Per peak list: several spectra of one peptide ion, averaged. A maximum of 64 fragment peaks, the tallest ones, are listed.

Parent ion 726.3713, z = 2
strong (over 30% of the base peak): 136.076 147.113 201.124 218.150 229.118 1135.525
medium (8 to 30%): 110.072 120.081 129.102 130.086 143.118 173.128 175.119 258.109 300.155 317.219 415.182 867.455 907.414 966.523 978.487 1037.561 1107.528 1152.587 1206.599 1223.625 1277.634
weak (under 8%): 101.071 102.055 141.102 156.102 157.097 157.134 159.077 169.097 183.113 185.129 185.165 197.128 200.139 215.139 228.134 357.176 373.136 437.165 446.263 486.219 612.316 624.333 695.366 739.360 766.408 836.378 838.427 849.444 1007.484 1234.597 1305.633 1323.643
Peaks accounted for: 147.11: y1, 218.15: y2, 317.22: y3, 624.33: y6, 695.37: y7, 766.41: y8, 867.46: y9, 966.52: y10, 1037.56: y11, 1152.59: y12, 1223.63: y13, 612.32: y13^2, 229.12: b2, 300.16: b3, 415.18: b4, 486.22: b5, 1135.53: b12, 1234.60: b13, 1305.63: b14, 129.10: y1-18, 130.09: y1-17, 200.14: y2-18, 849.44: y9-18, 1206.60: y13-17, 739.36: b8-18, 201.12: a2, 1107.53: a12, 1277.63: a14, 157.10: internal GV, 157.13: internal IA-28, 185.13: internal IA, 228.13: internal AGV, 258.11: internal ADA, 357.18: internal ADAV
Best hit: DIADAVTAAGVEVAK, carrying a sodium ion in place of a proton (+21.982 Da) at an undetermined site (prob. 99%)
Source protein: Large ribosomal subunit protein bL9 (rplI, P0A7R1)
Residues: 98-112

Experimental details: Organism: Escherichia coli. The spectra were recorded with HCD fragmentation.